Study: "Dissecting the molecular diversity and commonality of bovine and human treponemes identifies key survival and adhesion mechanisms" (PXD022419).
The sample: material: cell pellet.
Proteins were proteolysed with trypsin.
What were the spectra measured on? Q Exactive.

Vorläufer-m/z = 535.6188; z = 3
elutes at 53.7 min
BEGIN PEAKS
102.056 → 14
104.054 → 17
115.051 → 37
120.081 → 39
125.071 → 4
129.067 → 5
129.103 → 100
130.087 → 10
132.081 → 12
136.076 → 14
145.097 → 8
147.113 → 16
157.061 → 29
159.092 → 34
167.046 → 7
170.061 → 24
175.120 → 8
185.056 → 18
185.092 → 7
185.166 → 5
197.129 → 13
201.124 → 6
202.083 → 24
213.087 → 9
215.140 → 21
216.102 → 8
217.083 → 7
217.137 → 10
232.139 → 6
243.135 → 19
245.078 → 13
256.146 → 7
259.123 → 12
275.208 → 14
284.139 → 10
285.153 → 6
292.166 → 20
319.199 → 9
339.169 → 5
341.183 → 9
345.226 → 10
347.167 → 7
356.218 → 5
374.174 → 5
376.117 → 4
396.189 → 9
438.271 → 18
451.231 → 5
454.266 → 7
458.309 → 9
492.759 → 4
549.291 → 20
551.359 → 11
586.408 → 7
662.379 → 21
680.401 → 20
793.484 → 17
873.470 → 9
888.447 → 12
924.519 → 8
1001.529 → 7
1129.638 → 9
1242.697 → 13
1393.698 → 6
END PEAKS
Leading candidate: EINGLSTDIITETAK - probable
Mods: none
Formula: C68H117N17O27
Calculated monoisotopic mass: 1603.8305 Da
Precursor error: +2.5 ppm
From protein: Uncharacterized protein (HMPREF9195_01617, A0AA87NTY4)
Precursor neutral mass: 1603.835 Da
Marked peaks:
102.056	a1
129.103	y1-H2O
130.087	y1-NH3
147.113	y1
201.124	y2-NH3
215.140	a2
243.135	b2
319.199	y3
339.169	b3-H2O
396.189	b4-H2O
549.291	y5
662.379	y6
Probably mixed in: SNPDKLFTADEMIEIYKK (4+, m/z 536.28): b2 202.083, y2 275.208, y3 438.271, y4 551.359, y5 680.401, y6 793.484